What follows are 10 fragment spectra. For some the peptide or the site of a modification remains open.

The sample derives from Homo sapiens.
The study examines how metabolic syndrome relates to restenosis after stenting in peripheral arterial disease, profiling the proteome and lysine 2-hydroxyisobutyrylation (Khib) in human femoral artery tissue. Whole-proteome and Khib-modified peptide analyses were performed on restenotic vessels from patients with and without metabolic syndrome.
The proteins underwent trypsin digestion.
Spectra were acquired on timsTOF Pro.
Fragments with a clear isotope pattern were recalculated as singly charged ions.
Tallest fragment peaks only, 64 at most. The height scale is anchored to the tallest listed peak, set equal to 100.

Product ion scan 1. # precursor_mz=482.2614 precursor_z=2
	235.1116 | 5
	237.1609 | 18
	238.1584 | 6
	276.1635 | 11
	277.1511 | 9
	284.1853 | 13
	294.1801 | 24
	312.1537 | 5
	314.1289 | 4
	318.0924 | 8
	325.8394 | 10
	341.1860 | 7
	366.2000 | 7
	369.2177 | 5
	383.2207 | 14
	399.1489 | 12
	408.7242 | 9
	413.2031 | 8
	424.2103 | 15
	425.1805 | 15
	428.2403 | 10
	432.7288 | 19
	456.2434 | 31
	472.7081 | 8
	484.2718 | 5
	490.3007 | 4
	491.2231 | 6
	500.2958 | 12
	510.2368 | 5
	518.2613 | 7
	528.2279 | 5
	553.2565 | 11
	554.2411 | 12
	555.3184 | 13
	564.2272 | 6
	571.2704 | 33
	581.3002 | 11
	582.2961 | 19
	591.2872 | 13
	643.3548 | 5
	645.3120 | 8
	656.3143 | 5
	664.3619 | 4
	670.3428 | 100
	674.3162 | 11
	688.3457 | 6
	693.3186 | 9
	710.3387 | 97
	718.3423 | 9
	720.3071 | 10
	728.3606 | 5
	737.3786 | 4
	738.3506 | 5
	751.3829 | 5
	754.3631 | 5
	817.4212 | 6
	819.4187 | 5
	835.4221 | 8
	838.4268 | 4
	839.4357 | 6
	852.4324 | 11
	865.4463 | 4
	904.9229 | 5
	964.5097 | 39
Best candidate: [Delta:H(2)C(2)]-VKETADFK (probable)
Intensity explained: 37%; Backbone bonds with an ion: 7 of 7; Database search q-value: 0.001; Source protein: Filamin-A (FLNA, P21333); Position in protein: 497-504; Taxon: Homo sapiens
Peak annotations: b2-NH3 237.16, y2-NH3 277.15, y2 294.18, b3-NH3 366.20, b4 484.27, b5 555.32, y5 581.30, b6 670.34, y6-NH3 693.32, y6 710.34, b7 817.42, y7 838.43

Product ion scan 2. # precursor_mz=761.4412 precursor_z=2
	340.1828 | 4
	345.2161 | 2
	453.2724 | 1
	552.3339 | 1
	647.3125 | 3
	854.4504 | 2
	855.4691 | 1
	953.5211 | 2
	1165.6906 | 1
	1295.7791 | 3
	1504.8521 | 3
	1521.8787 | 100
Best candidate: PELLVVGSRPELGR (probable)
Intensity explained: 93%; Backbone bonds with an ion: 4 of 13; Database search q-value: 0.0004; Source protein: Laforin (EPM2A, O95278); Position in protein: 18-31; Taxon: Homo sapiens
Peak annotations: b3 340.18, b4 453.27, b5 552.33, y8-NH3 854.45, y9-NH3 953.52, y11-NH3 1165.69, y12 1295.78, prec 1521.88

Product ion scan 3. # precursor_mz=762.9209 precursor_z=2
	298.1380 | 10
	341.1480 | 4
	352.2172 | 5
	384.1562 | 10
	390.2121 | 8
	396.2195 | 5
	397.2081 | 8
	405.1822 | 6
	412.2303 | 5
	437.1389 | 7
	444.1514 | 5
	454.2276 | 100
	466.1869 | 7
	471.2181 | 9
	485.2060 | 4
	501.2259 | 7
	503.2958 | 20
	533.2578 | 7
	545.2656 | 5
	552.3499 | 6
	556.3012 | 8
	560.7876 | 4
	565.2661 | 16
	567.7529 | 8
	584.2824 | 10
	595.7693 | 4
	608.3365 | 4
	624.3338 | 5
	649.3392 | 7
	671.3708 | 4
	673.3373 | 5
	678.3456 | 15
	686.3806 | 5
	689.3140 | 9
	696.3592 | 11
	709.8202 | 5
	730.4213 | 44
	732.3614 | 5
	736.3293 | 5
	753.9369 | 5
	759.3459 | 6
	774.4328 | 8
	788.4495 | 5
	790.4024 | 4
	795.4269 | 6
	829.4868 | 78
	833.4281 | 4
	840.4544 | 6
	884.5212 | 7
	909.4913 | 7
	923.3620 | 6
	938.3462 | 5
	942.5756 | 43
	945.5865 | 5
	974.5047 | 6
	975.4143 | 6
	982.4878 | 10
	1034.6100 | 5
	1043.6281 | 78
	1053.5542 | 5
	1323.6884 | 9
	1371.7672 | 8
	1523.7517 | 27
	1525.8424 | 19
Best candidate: GVD[Dehydrated]EVTIVNILTNR (outside chance); or GVDE[Dehydrated]VTIVNILTNR (outside chance)
Peak annotations (best match): y3 390.21, y4 503.30, b6-H2O 565.27, b7-H2O 678.35, b7 696.36, y6 730.42, b8 795.43, y7 829.49, y8 942.58, y9 1043.63

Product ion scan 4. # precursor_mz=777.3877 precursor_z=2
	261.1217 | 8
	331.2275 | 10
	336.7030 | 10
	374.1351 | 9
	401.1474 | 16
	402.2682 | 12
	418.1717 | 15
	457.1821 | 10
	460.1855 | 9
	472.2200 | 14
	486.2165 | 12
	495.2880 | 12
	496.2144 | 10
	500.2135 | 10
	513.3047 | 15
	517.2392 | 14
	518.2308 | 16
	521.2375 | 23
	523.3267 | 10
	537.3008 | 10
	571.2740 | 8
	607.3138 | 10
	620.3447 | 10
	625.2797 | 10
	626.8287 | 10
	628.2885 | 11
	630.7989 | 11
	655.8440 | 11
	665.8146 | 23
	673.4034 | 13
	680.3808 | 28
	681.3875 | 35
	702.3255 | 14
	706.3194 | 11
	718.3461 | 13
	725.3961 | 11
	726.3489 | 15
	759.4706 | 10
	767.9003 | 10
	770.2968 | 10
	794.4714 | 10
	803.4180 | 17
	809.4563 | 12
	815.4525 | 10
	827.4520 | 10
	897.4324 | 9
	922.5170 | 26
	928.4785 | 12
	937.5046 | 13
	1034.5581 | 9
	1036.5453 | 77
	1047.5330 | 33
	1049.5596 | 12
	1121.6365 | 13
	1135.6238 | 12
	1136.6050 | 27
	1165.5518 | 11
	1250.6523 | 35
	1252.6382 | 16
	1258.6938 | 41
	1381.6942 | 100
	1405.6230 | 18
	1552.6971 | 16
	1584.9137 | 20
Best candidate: TAMN[Deamidated]VNEIFMAIAK (probable)
Intensity explained: 34%; Backbone bonds with an ion: 8 of 13; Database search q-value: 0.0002; Source protein: Ras-related protein Rab-5C (RAB5C, P51148); Position in protein: 167-180; Taxon: Homo sapiens
Peak annotations: y3 331.23, b4-H2O 401.15, y4 402.27, internal MN[Deamidated]VN 460.19, b5-H2O 500.21, b5 518.23, y6 680.38, y13-NH3 2+ 718.35, y8 922.52, y9 1036.55, y10 1135.62, y11 1250.65, y12 1381.69

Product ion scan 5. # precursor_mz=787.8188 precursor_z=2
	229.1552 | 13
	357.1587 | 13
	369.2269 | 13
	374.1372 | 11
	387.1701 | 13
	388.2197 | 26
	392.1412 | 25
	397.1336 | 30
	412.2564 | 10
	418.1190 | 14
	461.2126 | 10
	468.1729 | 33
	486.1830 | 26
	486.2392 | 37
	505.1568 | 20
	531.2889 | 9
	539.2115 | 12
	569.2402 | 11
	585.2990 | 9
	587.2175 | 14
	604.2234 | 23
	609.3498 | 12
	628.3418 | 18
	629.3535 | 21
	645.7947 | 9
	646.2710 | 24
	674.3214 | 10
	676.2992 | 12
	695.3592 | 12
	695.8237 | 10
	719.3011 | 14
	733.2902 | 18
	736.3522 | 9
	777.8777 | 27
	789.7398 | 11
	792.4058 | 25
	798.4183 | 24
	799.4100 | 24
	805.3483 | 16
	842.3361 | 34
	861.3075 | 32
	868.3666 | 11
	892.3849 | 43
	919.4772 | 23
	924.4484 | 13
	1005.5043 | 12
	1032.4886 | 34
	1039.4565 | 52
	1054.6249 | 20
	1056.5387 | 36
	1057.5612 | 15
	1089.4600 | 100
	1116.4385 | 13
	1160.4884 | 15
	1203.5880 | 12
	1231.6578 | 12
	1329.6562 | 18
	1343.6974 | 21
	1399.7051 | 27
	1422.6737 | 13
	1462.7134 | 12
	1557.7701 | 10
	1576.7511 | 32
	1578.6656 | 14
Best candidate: DDPSAPC[Carbamidomethyl]VSC[Carbamidomethyl]PC[Carbamidomethyl]PL (probable)
Intensity explained: 30%; Backbone bonds with an ion: 6 of 13; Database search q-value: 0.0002; Source protein: Laminin subunit alpha-5 (LAMA5, O15230); Position in protein: 1904-1917; Taxon: Homo sapiens; Peptide ends: one end was not made by the enzyme
Peak annotations: y2 229.16, internal PC[Carbamidomethyl]V 357.16, b4-H2O 397.13, internal C[Carbamidomethyl]PC[Carbamidomethyl] 418.12, b5-H2O 468.17, b5 486.18, y4 486.24, internal SC[Carbamidomethyl]PC[Carbamidomethyl] 505.16, internal PC[Carbamidomethyl]VSC[Carbamidomethyl] 604.22, y5 646.27, b8 842.34, y9 1089.46, y10 1160.49

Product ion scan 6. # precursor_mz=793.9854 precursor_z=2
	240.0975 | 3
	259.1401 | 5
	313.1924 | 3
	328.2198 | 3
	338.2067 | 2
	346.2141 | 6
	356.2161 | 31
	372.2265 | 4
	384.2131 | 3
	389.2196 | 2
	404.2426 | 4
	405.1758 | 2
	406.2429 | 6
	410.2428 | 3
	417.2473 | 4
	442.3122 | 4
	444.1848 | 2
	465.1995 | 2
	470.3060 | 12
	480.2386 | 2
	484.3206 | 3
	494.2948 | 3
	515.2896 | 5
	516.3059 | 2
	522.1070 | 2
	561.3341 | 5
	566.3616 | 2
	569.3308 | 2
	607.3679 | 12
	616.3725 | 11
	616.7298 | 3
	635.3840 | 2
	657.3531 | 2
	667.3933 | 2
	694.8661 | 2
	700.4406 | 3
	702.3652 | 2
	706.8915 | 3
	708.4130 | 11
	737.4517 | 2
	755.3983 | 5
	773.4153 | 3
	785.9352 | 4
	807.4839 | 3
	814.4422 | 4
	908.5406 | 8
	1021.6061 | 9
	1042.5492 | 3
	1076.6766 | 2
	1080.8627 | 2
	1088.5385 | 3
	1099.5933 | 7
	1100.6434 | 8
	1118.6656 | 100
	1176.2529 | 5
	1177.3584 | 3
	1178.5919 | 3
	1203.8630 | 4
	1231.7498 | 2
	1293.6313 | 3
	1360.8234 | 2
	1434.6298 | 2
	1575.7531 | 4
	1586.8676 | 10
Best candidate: LLEIPLTVTHPVVR (secure)
Intensity explained: 58%; Backbone bonds with an ion: 9 of 13; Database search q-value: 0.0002; Source protein: Alpha-2-macroglobulin (A2M, P01023); Position in protein: 1109-1122; Taxon: Homo sapiens; Peptide ends: one end was not made by the enzyme
Peak annotations: a3 328.22, b3-H2O 338.21, b3 356.22, y7 2+ 404.24, y4 470.31, b5 566.36, y5 607.37, y11 2+ 616.37, y6 708.41, y13 2+ 737.45, y7 807.48, y8 908.54, y9 1021.61, y10-H2O 1100.64, y10 1118.67, y11 1231.75

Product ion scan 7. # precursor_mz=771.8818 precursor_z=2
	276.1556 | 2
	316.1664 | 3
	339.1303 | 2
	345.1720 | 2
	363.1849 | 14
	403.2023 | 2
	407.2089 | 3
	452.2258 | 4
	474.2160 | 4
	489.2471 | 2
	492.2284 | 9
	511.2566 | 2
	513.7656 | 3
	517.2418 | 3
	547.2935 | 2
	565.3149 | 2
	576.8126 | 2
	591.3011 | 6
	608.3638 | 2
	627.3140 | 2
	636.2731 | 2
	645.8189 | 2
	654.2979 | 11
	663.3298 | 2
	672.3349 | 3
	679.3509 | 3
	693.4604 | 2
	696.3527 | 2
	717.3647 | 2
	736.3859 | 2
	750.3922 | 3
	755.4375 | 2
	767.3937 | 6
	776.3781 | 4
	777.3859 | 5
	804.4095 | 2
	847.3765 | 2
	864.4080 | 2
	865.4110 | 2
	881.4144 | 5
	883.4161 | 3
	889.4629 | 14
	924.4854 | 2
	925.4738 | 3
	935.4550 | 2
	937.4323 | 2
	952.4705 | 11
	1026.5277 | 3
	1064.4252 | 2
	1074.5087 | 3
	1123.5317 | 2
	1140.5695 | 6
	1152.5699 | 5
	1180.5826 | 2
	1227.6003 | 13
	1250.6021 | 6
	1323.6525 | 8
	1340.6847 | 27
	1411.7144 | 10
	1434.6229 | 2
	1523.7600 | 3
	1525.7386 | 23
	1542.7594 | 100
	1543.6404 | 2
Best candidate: MALSNHLNAVESEK (secure)
Intensity explained: 72%; Backbone bonds with an ion: 11 of 13; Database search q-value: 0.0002; Source protein: Kinesin light chain 1 (KLC1, Q07866); Position in protein: 90-103; Taxon: Homo sapiens; Peptide ends: one end was not made by the enzyme
Peak annotations: y2 276.16, b3 316.17, y3-H2O 345.17, y3 363.18, b4 403.20, internal LSNH 452.23, y4-H2O 474.22, a5 489.25, y4 492.23, y9 2+ 513.77, b5 517.24, y5 591.30, b6 654.30, b7 767.39, y7 776.38, b8-NH3 864.41, y8 889.46, b9-NH3 935.46, b9 952.47, y9 1026.53, y10-NH3 1123.53, y10 1140.57, b11 1180.58, y11 1227.60, b12-NH3 1250.60, y12-NH3 1323.65, y12 1340.68, y13 1411.71, prec 1542.76

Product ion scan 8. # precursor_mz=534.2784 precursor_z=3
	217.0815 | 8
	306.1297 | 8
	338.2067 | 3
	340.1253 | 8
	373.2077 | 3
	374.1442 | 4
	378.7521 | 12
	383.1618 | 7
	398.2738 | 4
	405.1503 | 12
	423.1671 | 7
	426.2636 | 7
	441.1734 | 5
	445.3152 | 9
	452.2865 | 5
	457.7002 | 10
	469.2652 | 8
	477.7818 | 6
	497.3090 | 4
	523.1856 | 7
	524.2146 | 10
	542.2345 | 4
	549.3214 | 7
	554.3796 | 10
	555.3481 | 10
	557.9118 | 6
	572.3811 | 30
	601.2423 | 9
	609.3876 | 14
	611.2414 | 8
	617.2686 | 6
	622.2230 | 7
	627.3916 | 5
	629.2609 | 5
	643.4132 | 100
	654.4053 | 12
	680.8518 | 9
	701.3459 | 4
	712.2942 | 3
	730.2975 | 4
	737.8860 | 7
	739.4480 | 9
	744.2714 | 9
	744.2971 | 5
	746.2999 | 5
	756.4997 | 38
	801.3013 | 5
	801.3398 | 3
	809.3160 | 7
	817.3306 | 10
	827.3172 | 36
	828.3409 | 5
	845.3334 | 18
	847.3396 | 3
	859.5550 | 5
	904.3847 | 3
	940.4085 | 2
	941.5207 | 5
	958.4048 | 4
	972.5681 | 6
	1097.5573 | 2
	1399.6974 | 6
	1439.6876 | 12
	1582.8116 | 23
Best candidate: SHDTTSN[Deamidated]TLAQLLAK (secure)
Intensity explained: 54%; Backbone bonds with an ion: 7 of 14; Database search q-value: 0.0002; Source protein: Caveolae-associated protein 3 (CAVIN3, Q969G5); Position in protein: 70-84; Taxon: Homo sapiens
Peak annotations: internal DT 217.08, b6-H2O 2+ 306.13, b3 340.13, y7 2+ 378.75, b8 2+ 423.17, b4 441.17, y9-H2O 2+ 477.78, b5-H2O 524.21, y5-NH3 555.35, y5 572.38, b6-H2O 611.24, b6 629.26, y6 643.41, b7 744.27, y7 756.50, a8 817.33, b8-H2O 827.32, b8 845.33, b9-H2O 940.41, b9 958.40, y9 972.57

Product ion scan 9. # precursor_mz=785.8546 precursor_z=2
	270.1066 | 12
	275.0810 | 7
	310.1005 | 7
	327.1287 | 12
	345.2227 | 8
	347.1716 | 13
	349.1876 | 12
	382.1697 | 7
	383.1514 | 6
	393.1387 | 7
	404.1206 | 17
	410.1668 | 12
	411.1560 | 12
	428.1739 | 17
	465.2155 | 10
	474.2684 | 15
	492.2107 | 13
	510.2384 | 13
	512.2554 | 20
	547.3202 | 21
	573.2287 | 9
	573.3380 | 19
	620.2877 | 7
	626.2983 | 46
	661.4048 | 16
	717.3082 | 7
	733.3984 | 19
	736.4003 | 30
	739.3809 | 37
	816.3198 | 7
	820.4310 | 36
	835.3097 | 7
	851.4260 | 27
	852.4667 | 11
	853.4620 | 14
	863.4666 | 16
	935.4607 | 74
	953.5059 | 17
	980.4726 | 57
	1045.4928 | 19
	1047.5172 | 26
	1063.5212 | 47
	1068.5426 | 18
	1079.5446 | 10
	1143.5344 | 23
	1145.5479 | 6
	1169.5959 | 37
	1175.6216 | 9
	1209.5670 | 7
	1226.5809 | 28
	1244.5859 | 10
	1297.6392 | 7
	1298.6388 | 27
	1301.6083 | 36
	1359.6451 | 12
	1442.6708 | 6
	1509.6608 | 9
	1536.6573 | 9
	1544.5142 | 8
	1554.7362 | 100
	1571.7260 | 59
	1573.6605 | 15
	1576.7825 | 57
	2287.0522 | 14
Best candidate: [Delta:H(2)C(2)]-DQGTYEDYVEGLR (probable)
Intensity explained: 26%; Backbone bonds with an ion: 9 of 12; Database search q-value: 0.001; Source protein: Myosin light polypeptide 6 (MYL6, P60660); Position in protein: 82-94; Taxon: Homo sapiens
Peak annotations: b2 270.11, b3-NH3 310.10, b3 327.13, y3 345.22, b4-H2O 410.17, b4-NH3 411.16, b4 428.17, y4 474.27, b5-H2O 573.23, y5 573.34, y6 736.40, b7 835.31, y7 851.43, y8 980.47, y9 1143.53, y10-H2O 1226.58, y10 1244.59, y11 1301.61

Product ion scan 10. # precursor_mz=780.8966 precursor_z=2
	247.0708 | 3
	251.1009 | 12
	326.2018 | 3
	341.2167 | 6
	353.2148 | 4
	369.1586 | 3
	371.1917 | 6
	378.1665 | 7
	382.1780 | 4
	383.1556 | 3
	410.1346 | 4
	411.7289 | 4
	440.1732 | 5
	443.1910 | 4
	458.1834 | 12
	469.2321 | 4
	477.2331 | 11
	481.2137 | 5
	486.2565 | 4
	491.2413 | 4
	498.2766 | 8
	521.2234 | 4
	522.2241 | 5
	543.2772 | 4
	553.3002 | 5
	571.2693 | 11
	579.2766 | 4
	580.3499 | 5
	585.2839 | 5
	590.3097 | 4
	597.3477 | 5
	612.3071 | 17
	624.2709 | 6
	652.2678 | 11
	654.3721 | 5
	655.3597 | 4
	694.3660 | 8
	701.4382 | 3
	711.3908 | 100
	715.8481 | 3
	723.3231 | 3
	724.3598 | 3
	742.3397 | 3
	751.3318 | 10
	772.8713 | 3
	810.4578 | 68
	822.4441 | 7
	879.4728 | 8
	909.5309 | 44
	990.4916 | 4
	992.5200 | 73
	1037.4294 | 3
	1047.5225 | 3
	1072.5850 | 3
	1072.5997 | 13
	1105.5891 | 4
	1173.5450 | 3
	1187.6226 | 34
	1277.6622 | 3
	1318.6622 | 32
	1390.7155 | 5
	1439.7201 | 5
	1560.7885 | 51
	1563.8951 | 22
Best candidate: LEMN[Deamidated]YVVGGVVSHR (secure)
Intensity explained: 56%; Backbone bonds with an ion: 10 of 13; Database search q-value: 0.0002; Source protein: Fibulin-1 (FBLN1, P23142); Position in protein: 676-689; Taxon: Homo sapiens
Peak annotations: internal N[Deamidated]YV 378.17, y3-NH3 382.18, internal N[Deamidated]YVV 477.23, y4 498.28, y5 597.35, a5 624.27, b5 652.27, y6 654.37, y7-NH3 694.37, y7 711.39, y13-NH3 2+ 715.85, y13 2+ 724.36, b6 751.33, y8 810.46, y9 909.53, y10 1072.59, y11 1187.62, y12 1318.66, prec 1560.79